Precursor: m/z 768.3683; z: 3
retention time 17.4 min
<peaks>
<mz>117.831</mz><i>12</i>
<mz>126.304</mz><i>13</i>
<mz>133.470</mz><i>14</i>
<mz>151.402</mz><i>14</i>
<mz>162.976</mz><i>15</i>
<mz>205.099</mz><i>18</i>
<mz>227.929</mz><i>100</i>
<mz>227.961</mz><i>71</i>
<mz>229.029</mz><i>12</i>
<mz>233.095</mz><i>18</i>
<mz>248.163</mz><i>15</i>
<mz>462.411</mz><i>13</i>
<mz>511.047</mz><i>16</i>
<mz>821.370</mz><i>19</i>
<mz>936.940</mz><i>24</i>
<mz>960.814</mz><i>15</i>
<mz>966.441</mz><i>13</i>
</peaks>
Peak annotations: 205.099 a2+; 233.095 b2+; 248.163 y2+; 821.370 y8+; 936.940 y17++
Top candidate: TMVVHEKEDDLGKGGNEESTK
How sure: possible

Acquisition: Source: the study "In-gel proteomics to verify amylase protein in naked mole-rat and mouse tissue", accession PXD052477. The study covers Mus musculus and Heterocephalus glaber. Conditions of this sample: extract: in-gel tryptic digest. The digesting enzyme was trypsin. Run on Orbitrap Exploris 480, fragmented with HCD.